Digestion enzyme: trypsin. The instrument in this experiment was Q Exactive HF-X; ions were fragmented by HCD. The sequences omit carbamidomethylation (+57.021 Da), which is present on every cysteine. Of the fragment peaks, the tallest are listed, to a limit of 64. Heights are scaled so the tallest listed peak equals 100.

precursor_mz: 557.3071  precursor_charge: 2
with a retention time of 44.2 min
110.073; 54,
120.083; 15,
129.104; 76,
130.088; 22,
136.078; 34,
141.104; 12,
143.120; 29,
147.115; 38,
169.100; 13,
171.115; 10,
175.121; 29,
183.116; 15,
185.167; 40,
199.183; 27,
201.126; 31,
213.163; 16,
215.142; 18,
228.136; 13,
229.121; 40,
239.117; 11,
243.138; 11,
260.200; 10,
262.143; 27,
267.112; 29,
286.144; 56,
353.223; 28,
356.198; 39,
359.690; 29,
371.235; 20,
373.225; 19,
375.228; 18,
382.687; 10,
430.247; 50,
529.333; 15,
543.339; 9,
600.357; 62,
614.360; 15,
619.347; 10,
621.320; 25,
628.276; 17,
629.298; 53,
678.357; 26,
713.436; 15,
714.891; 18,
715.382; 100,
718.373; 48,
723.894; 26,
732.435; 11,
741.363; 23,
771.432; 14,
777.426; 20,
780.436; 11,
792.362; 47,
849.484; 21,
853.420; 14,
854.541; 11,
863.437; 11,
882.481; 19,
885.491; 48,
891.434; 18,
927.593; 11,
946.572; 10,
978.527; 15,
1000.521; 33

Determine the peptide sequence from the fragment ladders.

The uncharged mass of the precursor at m/z 557.3071 (2+) is 1112.600 Da.

y ladder (C-terminus first), start = water + proton (19.018):
y1 175.121: +156.103 = R
y3 373.225: +198.104 = possibly P + T
y4 430.247: +57.022 = G
y6 600.357: +170.110 = possibly A + V, or G + L/I
y7 715.382: +115.025 = D
y9 885.491: +170.109 = possibly A + V, or G + L/I
y10 1000.521: +115.030 = D
From the final y ion to the full peptide (MH+): 113.09 = L/I

b ladder from the N-terminus, baseline proton = 1.007:
b2 229.121: +228.114 = possibly D + L/I, or E + V
b3 286.144: +57.023 = G

b 286.144 plus y 715.382 differs from the neutral mass plus two protons by 113.09 = L/I

Combined: LDGLD[170.110 Da]G[198.104 Da]R. These steps give only the mass of each gap. L stands for leucine or isoleucine, which have the same mass.

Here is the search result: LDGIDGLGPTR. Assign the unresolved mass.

GL weighs 170.106, for the gap of 170.110.
PT weighs 198.100, for the gap of 198.104.
Peptide mass: 1112.583 Da (calculated).

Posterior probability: 99%
Assigned peaks: y1 175.121 | y3 373.225 | y4 430.247 | y6 600.357 | y7 715.382 | y9 885.491 | y10 1000.521 | b2 229.121 | b3 286.144 | y3-NH3 356.198 | a2 201.126 | internal GLG 228.136
Probable second peptide in the scan: HEVDFILDK (2+, m/z 558.30): y1 147.115 | y2 262.143 | b2 267.112 | y3 375.228 | b5 628.276 | b6 741.363 | y7 849.484 | y8 978.527